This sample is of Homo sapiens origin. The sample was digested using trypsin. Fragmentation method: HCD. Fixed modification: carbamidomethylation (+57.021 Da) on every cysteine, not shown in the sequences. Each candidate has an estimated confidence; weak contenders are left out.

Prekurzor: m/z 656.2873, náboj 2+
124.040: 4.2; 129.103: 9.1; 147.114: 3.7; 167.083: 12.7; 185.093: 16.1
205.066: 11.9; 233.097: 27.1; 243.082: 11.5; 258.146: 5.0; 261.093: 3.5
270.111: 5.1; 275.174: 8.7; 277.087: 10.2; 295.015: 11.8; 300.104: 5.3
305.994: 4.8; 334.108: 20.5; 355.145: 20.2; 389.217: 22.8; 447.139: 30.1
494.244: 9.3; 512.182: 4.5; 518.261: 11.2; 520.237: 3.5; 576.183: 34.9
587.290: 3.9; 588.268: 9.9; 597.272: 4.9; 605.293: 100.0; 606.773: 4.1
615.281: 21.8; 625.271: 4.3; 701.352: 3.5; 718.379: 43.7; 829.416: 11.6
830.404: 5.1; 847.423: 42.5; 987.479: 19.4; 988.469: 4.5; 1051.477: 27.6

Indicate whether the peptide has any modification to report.
Yes, it bears oxidation on M4.

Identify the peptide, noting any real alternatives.
EMGM(+15.99)EISENQK
Confidence: confident, 99%

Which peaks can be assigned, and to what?
129.103: y1-H2O
147.114: y1
205.066: int. GM(+15.99)
233.097: a2
243.082: b2-H2O
258.146: y2-NH3
261.093: b2
275.174: y2
277.087: int. M(+15.99)E
300.104: b3-H2O
334.108: int. GM(+15.99)E
389.217: y3
447.139: b4-H2O
518.261: y4
576.183: b5-H2O
588.268: y5-NH3
605.293: y5
701.352: y6-NH3
718.379: y6
829.416: y7-H2O
830.404: y7-NH3
847.423: y7
987.479: y9-CH4SO
1051.477: y9

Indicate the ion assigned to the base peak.
The identity of the m/z 605.293 peak is y5: the last 5 residues (SENQK), charge 1+.

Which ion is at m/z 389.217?
The ion at m/z 389.217 is y3, corresponding to the last 3 residues (NQK), charge 1+.

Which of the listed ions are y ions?
y1, y2, y3, y4, y5, y6, y7 and y9.

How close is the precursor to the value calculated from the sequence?
theoretical_mz=656.2814; error=+9.0 ppm.